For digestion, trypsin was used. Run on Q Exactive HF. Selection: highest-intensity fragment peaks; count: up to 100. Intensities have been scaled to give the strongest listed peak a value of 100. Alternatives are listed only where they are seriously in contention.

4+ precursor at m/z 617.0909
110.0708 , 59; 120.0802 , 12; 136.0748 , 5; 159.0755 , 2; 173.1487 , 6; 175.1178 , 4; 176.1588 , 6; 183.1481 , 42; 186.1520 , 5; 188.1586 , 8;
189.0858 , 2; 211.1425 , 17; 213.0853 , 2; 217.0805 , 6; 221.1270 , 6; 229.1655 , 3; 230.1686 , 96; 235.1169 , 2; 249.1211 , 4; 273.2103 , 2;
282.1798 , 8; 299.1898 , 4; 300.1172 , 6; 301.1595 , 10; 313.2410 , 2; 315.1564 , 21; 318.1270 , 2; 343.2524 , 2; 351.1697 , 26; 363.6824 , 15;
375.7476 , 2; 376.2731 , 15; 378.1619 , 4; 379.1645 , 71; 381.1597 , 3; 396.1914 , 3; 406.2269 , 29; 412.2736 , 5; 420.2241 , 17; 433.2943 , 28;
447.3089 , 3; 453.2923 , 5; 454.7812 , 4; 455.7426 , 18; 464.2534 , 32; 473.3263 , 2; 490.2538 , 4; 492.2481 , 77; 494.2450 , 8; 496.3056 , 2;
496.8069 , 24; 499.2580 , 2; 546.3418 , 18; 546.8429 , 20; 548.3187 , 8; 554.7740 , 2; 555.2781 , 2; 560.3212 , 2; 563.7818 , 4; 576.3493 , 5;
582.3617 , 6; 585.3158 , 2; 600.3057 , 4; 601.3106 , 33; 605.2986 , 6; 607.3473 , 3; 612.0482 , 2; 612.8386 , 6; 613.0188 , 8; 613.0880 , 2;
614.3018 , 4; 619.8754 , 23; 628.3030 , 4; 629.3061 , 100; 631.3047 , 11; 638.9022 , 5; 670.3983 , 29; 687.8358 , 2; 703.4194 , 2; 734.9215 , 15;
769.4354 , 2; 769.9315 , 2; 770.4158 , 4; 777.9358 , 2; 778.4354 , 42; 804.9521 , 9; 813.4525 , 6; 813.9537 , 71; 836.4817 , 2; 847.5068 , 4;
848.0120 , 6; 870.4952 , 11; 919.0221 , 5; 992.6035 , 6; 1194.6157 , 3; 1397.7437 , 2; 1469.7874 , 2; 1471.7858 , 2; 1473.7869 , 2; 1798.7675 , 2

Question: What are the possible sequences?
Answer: (+229.16)-C(+45.99)LHPLASETFVSK(+229.16)DGK(+229.16) 99%

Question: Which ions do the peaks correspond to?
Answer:
ion	m/z
y1	376.2731
y2	433.2943
y3	548.3187
y4 2+	453.2923
y5	992.6035
y5 2+	496.8069
y6 2+	546.3418
y7 2+	619.8754
y8 2+	670.3983
y9 2+	734.9215
y10 2+	778.4354
y11 2+	813.9537
y12 2+	870.4952
y13 2+	919.0221
y13 3+	613.0188
b1	379.1645
b2	492.2481
b3	629.3061
b3 2+	315.1564
b4 2+	363.6824
b5 2+	420.2241
b6 2+	455.7426
b7 2+	499.2580
b8 2+	563.7818
b9 2+	614.3018
b10 2+	687.8358
y10-H2O 2+	769.4354
y11-H2O 2+	804.9521
b7-H2O 2+	490.2538
b8-H2O 2+	554.7740
b9-H2O 2+	605.2986
a1	351.1697
a2	464.2534
a3	601.3106
int(AS)	159.0755
int(PL-CO)	183.1481
int(SE-CO)	189.0858
int(PL)	211.1425
int(SE)	217.0805
int(TF-CO)	221.1270
int(HP)	235.1169
int(TF)	249.1211
int(PLA)	282.1798
int(SET-H2O)	300.1172
int(SET)	318.1270
int(ETF)	378.1619
int(SK(+229.16)D)	560.3212
imm H	110.0708
imm F	120.0802
intact tag	230.1686
y6 2+ 13C	546.8429
b8-H2O 2+ 13C	555.2781
y10-H2O 2+ 13C	769.9315